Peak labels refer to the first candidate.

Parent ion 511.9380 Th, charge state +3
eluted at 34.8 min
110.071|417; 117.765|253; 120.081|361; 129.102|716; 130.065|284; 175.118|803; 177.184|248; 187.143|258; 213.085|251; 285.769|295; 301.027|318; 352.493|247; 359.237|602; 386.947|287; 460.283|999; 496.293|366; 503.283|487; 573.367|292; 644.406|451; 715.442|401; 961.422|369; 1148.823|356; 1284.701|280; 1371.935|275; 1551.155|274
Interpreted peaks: 175.118 = y1, 359.237 = y3, 460.283 = y4, 573.367 = y5, 644.406 = y6, 715.442 = y7, 961.422 = b9
Best candidate: LRDTM(+15.99)GEAAITIAR (high, 90%)
Mods: oxidation on M5
Molecular formula: C63H112N20O22S
Monoisotopic mass: 1532.7981 Da
Backbone bonds with an ion: 6 of 13
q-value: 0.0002
Protein match: Pyruvate carboxylase, subunit A (pycA, A0A0K2GAB2)
Species: Nitrospira moscoviensis
Order not fixed by the main ion series: L1-E7, I12-A13

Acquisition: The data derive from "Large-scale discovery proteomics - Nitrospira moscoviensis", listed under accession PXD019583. The sample originates from Nitrospira moscoviensis. Recorded for this sample: run type: fraction series; strain: M-1; genome: NZ_CP011801.1; material: cells; medium: NOB mineral salts medium with nitrite; setting: membrane bioreactor, steady state; extract: soluble protein fraction, high pH reversed-phase fractionated; fraction: high pH fraction 5. Digested with trypsin. Measurements were performed with Q Exactive as the instrument.